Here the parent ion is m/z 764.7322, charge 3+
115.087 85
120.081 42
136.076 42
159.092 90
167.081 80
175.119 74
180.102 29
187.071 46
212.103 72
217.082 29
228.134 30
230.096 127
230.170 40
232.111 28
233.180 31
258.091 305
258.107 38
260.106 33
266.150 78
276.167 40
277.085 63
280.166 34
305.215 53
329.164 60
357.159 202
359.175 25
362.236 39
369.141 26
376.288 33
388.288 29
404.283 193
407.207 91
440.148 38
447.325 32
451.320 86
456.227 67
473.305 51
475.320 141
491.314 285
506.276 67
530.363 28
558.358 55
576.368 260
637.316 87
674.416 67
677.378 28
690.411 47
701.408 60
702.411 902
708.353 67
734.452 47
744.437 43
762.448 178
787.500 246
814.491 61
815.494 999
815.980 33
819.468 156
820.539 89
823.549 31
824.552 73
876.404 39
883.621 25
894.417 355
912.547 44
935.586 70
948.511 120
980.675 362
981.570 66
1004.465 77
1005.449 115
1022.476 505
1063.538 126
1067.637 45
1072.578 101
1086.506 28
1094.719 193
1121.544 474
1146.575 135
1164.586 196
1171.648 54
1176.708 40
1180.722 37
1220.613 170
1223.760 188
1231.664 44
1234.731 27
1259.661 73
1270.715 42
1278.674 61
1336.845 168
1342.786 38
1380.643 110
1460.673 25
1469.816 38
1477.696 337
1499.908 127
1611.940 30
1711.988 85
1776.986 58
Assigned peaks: y1 +R at 175.119 | y2 +T at 276.167 | y3 +M at 407.207 | y4 +V at 506.276 | y5 +M at 637.316 | y6 +A at 708.353 | y8 +EG at 894.417 | y9 +Q at 1022.476 | y10 +V at 1121.544 | y11 +V at 1220.613 | y12 +C(+57.02) at 1380.643 | y13 +P at 1477.696 | b1 +(+304.21)-V at 404.283 | b2 +S at 491.314 | b4 +PN at 702.411 | b5 +L at 815.494 | b6 +P at 912.547 | b7 +C(+57.02) at 1072.578 | b8 +V at 1171.648 | b9 +V at 1270.715 | y8-H2O at 876.404 | y9-H2O at 1004.465 | y9-NH3 at 1005.449 | y13-NH3 at 1460.673 | b2-H2O at 473.305 | a1 at 376.288 | a4 at 674.416 | a5 at 787.500 | internal EG at 187.071 | internal PN at 212.103 | internal NL at 228.134 | internal PC(+57.02)-CO at 230.096 | internal C(+57.02)V-CO at 232.111 | internal PC(+57.02) at 258.091 | internal QE at 258.107 | internal C(+57.02)V at 260.106 | internal PC(+57.02)V at 357.159 | internal C(+57.02)VV at 359.175 | internal PC(+57.02)VV at 456.227 | whole tag at 305.215
Rank 1: (+304.21)-VSPNLPC(+57.02)VVQEGAMVMTR (almost certain)
Error: -0.6 ppm | Share of listed intensity explained: 59% | From protein: Pyrroline-5-carboxylate reductase 3 (Pycr3, Q5PQJ6) | Residues: 123-140 | Order not fixed by the main ion series: P3-N4, E11-G12

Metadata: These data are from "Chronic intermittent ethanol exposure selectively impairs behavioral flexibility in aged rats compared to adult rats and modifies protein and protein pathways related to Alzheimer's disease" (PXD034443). In terms of species, the sample is from Rattus norvegicus. Experimental condition: material: hippocampus; time: aged (70 weeks old at start); tmt mix: ethanol gavage and water gavage rats; fraction: 6. The peptides come from proteins digested with trypsin. For these measurements the instrument was Q Exactive HF.